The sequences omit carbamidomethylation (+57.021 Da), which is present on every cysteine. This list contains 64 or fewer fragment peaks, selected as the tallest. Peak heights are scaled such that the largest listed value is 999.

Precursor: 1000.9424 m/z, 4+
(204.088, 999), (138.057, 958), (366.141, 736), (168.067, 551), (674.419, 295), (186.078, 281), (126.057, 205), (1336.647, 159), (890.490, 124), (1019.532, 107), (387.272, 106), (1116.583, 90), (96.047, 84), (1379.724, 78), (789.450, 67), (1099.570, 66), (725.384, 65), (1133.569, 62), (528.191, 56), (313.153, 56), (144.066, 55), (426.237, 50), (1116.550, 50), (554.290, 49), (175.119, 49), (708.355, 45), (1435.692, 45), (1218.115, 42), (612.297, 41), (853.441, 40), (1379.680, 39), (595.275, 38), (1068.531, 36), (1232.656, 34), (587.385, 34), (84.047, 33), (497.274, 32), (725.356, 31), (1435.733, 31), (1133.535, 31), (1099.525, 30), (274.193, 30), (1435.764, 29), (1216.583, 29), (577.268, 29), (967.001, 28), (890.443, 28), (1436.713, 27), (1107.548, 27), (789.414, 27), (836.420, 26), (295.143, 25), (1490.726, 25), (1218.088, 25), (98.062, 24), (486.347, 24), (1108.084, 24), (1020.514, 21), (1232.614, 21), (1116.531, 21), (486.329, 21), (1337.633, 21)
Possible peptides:
* LDAPTNLQFVNETDSTVLVR plus an N-glycan near 1769 Da; its composition is open - 0.90
Labelled peaks: [(138.06, "oxonium HexNAc fragment"), (144.07, "oxonium HexNAc fragment"), (168.07, "oxonium HexNAc-2H2O"), (175.12, "y(1)"), (186.08, "oxonium HexNAc-H2O"), (204.09, "oxonium HexNAc"), (274.19, "y(2)"), (313.15, "internal PTN"), (366.14, "oxonium HexHexNAc"), (387.27, "y(3)"), (426.24, "internal PTNL"), (486.35, "y(4)"), (528.19, "oxonium Hex2HexNAc"), (554.29, "internal PTNLQ"), (587.39, "y(5)"), (595.28, "b(6)-NH3"), (612.30, "b(6)"), (674.42, "y(6)"), (708.36, "b(7)-NH3"), (725.38, "b(7)"), (789.45, "y(7)"), (836.42, "b(8)-NH3"), (853.44, "b(8)"), (890.49, "y(8)"), (967.00, "y(17)++"), (1019.53, "y(9)"), (1099.57, "b(10)"), (1116.55, "y(10)-NH3"), (1116.58, "Y0++"), (1133.57, "y(10)"), (1218.12, "Y1++"), (1232.66, "y(11)"), (1379.72, "y(12)"), (1490.73, "y(13)-NH3")]

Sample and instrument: Material from Homo sapiens was analysed. The sample was digested using trypsin. The instrument was TripleTOF 5600.